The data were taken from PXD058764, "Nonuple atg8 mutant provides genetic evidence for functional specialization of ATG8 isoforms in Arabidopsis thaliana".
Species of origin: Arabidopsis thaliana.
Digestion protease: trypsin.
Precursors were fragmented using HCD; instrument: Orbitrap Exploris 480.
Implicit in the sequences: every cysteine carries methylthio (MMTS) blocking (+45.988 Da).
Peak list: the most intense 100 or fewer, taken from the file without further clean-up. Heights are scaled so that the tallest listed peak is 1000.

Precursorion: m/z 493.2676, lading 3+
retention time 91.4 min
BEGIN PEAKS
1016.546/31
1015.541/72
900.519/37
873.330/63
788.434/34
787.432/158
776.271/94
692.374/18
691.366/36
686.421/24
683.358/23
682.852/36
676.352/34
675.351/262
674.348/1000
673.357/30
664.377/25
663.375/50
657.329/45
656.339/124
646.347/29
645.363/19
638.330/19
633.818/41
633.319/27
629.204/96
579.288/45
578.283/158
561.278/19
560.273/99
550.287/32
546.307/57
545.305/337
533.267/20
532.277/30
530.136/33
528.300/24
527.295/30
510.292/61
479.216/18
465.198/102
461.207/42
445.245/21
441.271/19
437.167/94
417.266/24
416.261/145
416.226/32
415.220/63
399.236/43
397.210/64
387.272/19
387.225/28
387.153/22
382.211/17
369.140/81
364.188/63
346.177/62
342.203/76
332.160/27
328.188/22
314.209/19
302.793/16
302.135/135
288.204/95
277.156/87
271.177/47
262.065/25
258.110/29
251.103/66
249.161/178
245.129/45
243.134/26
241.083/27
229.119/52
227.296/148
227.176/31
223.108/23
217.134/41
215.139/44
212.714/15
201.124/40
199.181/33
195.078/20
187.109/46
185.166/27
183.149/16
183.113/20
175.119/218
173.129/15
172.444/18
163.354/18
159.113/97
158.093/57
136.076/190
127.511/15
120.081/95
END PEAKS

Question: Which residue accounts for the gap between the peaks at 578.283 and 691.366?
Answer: The gap comes to 113.083. The residue that fits is leucine or isoleucine (L/I), residue mass 113.084.

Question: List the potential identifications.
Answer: IYSVDLIEEQIR [99%]

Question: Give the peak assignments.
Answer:
ion	m/z
imm(Y)	136.076
y1-NH3	158.093
int. SV-CO	159.113
y1	175.119
int. SV	187.109
int. LI-CO	199.181
int. DL-CO	201.124
int. IE-CO	215.139
int. YS-CO	223.108
int. LI	227.176
int. DL	229.119
int. IE	243.134
a2	249.161
int. YS	251.103
int. EQ	258.110
y2-NH3	271.177
b2	277.156
y2	288.204
int. SVD	302.135
int. VDL	328.188
int. DLI	342.203
b3-H2O	346.177
b3	364.188
int. EEQ-H2O	369.140
int. EEQ	387.153
y3-NH3	399.236
int. SVDL	415.220
int. SVDL isotope	416.226
y3	416.261
y3 isotope	417.266
int. VDLI	441.271
b4-H2O	445.245
int. YSVD	465.198
y4-H2O	527.295
y4	545.305
y4 isotope	546.307
a5	550.287
b5-H2O	560.273
b5-H2O isotope	561.278
b5	578.283
b5 isotope	579.288
y5-H2O	656.339
a6	663.375
a6 isotope	664.377
b6-H2O	673.357
y5	674.348
y5 isotope	675.351
y5 2nd isotope	676.352
y11 2+	682.852
y11 2+ isotope	683.358
b6	691.366
b6 isotope	692.374
y6	787.432
y6 isotope	788.434
y7	900.519
y8	1015.541
y8 isotope	1016.546

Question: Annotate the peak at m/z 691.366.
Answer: Peak at m/z 691.366, assigned b6: the first 6 residues (IYSVDL), charge 1+.

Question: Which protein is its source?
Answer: Biotin carboxylase, chloroplastic (CAC2, O04983), residues 375 to 386 (not unique: other genes encoding it, 4).